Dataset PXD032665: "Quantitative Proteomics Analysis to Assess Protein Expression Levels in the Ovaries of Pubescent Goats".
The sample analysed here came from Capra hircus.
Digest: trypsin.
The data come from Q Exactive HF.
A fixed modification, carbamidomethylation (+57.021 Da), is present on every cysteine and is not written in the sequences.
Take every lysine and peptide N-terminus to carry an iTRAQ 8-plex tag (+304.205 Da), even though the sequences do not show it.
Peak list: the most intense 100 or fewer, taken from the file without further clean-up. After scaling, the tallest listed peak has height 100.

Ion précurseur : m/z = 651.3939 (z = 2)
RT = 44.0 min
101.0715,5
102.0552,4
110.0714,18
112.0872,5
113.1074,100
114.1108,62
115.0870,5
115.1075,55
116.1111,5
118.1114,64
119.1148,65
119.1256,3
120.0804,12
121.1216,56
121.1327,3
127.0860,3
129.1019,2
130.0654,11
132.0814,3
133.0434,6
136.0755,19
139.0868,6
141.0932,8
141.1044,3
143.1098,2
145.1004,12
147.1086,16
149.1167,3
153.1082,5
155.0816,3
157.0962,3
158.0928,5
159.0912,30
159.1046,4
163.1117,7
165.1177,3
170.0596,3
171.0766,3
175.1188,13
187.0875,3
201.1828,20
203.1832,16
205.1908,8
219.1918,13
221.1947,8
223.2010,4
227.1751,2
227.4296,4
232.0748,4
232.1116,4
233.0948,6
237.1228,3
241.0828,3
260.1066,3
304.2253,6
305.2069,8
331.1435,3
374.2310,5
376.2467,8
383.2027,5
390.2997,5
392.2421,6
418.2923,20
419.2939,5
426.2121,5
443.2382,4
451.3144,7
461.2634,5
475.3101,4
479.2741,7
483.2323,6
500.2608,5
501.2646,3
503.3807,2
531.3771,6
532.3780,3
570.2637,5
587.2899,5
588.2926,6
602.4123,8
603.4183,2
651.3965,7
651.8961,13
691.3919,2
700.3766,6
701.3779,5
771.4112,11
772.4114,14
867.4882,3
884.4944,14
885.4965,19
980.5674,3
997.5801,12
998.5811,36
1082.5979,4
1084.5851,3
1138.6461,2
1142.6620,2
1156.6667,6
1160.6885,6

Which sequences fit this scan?
  LLALSGPGGGR [99%]

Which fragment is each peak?
- immonium R-NH3, 112.0872
- reporter, 113.1074
- reporter, 114.1108
- reporter, 115.1075
- reporter, 116.1111
- reporter, 118.1114
- reporter, 119.1148
- reporter, 121.1216
- y1-NH3, 158.0928
- y1, 175.1188
- a1, 390.2997
- b1, 418.2923
- b1+i, 419.2939
- y5-NH3, 426.2121
- y5, 443.2382
- y6-NH3, 483.2323
- y6, 500.2608
- y6+i, 501.2646
- a2, 503.3807
- b2, 531.3771
- b2+i, 532.3780
- y7-NH3, 570.2637
- y7, 587.2899
- b3, 602.4123
- b3+i, 603.4183
- parent²⁺, 651.3965
- y8, 700.3766
- y8+i, 701.3779
- y9, 771.4112
- y10, 884.4944

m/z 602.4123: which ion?
The ion b3 accounts for m/z 602.4123: the first 3 residues (LLA), charge 1+.

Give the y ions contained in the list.
y1, y5, y6, y7, y8, y9 and y10.

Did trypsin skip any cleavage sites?
Missed cleavages: none.

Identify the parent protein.
Pinin (PNN, A0A452EVQ6), residues 44 to 54 (other genes whose proteins hold it: 3).